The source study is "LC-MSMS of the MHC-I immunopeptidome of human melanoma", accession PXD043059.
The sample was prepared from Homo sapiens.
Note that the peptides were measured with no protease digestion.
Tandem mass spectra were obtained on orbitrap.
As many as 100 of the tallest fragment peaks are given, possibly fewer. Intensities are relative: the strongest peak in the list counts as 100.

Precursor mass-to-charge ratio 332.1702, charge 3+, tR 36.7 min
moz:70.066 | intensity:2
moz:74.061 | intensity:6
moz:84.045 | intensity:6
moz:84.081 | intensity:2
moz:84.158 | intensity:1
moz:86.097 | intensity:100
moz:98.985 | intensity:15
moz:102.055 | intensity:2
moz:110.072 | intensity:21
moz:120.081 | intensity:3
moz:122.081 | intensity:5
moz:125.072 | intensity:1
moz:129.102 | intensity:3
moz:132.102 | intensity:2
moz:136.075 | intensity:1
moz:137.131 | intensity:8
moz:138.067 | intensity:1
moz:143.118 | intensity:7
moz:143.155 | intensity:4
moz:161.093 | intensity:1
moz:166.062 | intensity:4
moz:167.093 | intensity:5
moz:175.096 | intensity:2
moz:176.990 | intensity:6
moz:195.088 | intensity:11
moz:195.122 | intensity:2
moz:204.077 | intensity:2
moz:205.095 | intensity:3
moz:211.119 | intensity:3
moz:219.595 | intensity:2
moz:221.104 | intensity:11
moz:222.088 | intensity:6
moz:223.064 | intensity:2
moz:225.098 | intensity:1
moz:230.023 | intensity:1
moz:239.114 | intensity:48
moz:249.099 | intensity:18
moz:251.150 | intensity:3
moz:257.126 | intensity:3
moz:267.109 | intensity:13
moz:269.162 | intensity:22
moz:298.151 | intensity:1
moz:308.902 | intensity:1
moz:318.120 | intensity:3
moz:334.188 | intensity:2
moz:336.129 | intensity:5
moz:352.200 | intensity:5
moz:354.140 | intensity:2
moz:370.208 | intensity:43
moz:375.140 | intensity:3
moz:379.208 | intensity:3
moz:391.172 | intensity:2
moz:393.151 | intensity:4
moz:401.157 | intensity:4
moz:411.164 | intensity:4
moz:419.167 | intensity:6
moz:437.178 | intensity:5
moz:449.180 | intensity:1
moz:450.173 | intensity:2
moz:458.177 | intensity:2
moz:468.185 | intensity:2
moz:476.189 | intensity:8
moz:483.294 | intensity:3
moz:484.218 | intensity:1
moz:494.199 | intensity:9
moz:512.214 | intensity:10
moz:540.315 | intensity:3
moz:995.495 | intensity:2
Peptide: EHSTGITHL
Match probability: 99%
PTMs: none
Chemical formula: C42H67N13O15
Explained intensity: 66%
Bond coverage: 7 of 8
Order not fixed by the main ion series: E1-H2
Ion assignments: 74.061 is Imm-T; 84.045 is Imm-E-H2O; 86.097 is Imm-L/I; 102.055 is a1; 110.072 is Imm-H; 132.102 is y1; 225.098 is internal HS; 239.114 is a2; 249.099 is b2-H2O; 251.150 is y2-H2O; 267.109 is b2; 269.162 is y2; 336.129 is b3-H2O; 352.200 is y3-H2O; 354.140 is b3; 370.208 is y3; 437.178 is b4-H2O; 483.294 is y4; 484.218 is a5; 494.199 is b5-H2O; 512.214 is b5; 540.315 is y5